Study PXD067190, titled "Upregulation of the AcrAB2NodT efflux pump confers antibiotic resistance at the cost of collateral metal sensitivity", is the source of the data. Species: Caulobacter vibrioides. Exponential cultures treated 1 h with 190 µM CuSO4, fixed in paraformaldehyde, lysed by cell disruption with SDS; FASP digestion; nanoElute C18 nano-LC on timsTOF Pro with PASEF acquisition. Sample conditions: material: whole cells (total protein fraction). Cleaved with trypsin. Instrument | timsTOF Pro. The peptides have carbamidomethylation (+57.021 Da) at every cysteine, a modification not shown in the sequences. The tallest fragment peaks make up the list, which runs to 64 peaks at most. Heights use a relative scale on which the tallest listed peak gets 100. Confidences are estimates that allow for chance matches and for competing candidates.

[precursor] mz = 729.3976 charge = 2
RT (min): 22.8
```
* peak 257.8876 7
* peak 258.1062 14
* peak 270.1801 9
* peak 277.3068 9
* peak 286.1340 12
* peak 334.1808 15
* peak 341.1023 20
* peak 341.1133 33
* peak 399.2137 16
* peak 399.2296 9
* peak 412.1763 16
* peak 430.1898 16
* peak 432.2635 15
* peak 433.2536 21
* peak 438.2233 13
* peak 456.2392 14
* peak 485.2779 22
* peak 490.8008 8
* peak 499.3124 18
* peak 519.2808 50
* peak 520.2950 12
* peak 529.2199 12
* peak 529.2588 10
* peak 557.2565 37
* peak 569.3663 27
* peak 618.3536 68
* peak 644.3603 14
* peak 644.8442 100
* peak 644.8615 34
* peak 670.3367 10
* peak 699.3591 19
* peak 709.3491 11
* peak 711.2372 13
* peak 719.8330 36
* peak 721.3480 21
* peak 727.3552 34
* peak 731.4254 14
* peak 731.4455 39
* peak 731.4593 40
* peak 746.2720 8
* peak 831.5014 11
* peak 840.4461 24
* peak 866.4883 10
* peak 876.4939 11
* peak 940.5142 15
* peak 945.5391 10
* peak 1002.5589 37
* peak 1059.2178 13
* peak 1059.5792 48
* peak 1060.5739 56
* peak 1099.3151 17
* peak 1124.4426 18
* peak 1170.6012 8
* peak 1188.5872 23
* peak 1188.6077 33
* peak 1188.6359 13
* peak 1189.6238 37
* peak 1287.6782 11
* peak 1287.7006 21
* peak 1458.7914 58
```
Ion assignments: {"432.2635": "y4", "519.2808": "y5 +S", "618.3536": "y6 +V", "731.4455": "y7 +L", "945.5391": "y9 +DV", "1002.5589": "y10 +G", "1059.5792": "y11 +G", "1188.6359": "y12 +E", "1287.7006": "y13 +V", "644.3603": "y13(2+)", "270.1801": "b3 +AVV", "399.2296": "b4 +E", "456.2392": "b5 +G", "727.3552": "b8 +GDV", "840.4461": "b9 +L", "1170.6012": "y12-H2O", "709.3491": "b8-H2O", "1060.5739": "y11 isotope"}
Top hit: AVVEGGDVLVSLGSR
Confidence: 99%
Modifications: none
Elemental formula: C62H108N18O22
Share of listed intensity explained: 35%
Cleavages seen: 9 of 14